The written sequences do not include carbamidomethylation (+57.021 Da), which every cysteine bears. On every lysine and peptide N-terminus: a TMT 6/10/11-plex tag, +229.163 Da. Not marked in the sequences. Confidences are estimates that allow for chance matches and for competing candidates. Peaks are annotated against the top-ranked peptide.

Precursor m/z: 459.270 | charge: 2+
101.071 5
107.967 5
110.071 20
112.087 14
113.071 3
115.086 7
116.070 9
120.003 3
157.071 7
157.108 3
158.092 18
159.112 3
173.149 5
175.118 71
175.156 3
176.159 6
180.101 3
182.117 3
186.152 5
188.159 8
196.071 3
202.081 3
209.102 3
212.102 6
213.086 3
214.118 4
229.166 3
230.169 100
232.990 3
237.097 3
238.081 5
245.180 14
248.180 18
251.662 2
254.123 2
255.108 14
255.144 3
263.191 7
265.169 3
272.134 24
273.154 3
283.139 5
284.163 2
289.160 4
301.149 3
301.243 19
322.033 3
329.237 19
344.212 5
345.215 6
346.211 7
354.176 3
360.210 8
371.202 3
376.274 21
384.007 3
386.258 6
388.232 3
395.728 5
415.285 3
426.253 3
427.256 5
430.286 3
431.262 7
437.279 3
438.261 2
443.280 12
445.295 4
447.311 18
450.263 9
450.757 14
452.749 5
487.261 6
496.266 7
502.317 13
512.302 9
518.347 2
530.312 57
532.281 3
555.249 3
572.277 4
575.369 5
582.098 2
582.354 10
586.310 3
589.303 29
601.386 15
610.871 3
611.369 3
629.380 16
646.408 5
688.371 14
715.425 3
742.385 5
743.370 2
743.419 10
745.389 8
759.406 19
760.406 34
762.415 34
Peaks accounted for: 112.087 -> R-17 immonium; 157.108 -> y1-18; 158.092 -> y1-17; 175.118 -> y1; 202.081 -> int(GGS); 230.169 -> whole tag; 272.134 -> y2-17; 283.139 -> int(SVN-18); 289.160 -> y2; 301.149 -> int(SVN); 301.243 -> a1; 329.237 -> b1; 371.202 -> y3-17; 386.258 -> b2; 388.232 -> y3; 415.285 -> a3; 443.280 -> b3; 450.263 -> parent-18^2; 450.757 -> parent-17^2; 502.317 -> a4; 512.302 -> b4-18; 530.312 -> b4; 532.281 -> y5; 572.277 -> y6-17; 589.303 -> y6; 601.386 -> a5; 611.369 -> b5-18; 629.380 -> b5; 715.425 -> a6; 743.419 -> b6
Putative peptide: VGGSVNR
Estimated probability: 0.99
Mods: only the fixed ones; Chemical formula: C35[13C]4H69N12[15N]O12; Explained intensity: 51%; Cleavages seen: 6 of 6; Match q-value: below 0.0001; From protein: HEAT repeat-containing protein 5B (Heatr5b, Q8C547); Taxon: Mus musculus; Observed mass: 916.525 Da

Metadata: The sample was prepared from Mus musculus. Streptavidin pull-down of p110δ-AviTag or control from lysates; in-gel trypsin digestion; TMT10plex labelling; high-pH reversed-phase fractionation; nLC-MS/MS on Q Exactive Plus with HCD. Sample conditions: material: CD4+ T cell blasts; extract: streptavidin affinity purification; mixed: p110δ-AviTag vs control pull-down, unstimulated vs TCR-stimulated. Peptides were produced with trypsin as the protease. Instrument: Q Exactive Plus (fragmentation by HCD).